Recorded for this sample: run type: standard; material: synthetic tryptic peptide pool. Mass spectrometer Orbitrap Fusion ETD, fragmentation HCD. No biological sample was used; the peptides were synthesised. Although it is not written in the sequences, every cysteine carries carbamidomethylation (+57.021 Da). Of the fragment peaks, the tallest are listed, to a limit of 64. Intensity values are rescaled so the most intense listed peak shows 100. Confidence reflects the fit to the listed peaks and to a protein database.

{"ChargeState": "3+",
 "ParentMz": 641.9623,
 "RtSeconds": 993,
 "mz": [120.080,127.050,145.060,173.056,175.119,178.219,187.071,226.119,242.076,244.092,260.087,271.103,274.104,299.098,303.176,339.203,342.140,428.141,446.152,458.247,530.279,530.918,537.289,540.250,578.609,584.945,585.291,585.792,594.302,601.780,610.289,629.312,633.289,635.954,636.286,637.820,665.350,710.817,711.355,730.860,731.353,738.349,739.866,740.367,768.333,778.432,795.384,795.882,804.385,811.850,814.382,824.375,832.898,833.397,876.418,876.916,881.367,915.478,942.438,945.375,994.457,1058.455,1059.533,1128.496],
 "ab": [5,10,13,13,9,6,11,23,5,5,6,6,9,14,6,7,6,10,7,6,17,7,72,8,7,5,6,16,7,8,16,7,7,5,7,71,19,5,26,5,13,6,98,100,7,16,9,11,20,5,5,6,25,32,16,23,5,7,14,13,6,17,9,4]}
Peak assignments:
| m/z | ion |
|---|---|
| 175.119 | y1 +R |
| 303.176 | y2 +Q |
| 537.289 | y4 +PH |
| 665.350 | y5 +Q |
| 778.432 | y6 +L |
| 915.478 | y7 +H |
| 458.247 | y7++ |
| 1059.533 | y9 +GS |
| 530.279 | y9++ |
| 594.302 | y10++ +Q |
| 637.820 | y11++ +S |
| 711.355 | y12++ +F |
| 739.866 | y13++ +G |
| 804.385 | y14++ +E |
| 832.898 | y15++ +G |
| 876.418 | y16++ +S |
| 173.056 | b2 +GD |
| 260.087 | b3 +S |
| 446.152 | b5 +GE |
| 585.291 | y10-H2O++ |
| 585.792 | y10-NH3++ |
| 629.312 | y11-NH3++ |
| 730.860 | y13-H2O++ |
| 731.353 | y13-NH3++ |
| 795.384 | y14-H2O++ |
| 795.882 | y14-NH3++ |
| 824.375 | y15-NH3++ |
| 242.076 | b3-H2O |
| 299.098 | b4-H2O |
| 428.141 | b5-H2O |
| 145.060 | a2 |
| 635.954 | precursor-H2O+++ |
| 636.286 | precursor-NH3+++ |
| 187.071 | GE internal |
| 226.119 | QP internal |
| 244.092 | GEG internal |
| 274.104 | SGE internal |
| 339.203 | LQP internal |
| 120.080 | immonium F |
| 740.367 | y13++ iso1 |
| 833.397 | y15++ iso1 |
| 876.916 | y16++ iso1 |
Best candidate: GDSGEGFSQGSHLQPHQR
Match confidence: very high
Other candidates: -
PTMs: none; Theoretical neutral mass: 1922.8619 Da; Bond coverage: 14 of 17; Termini: one end was not made by the enzyme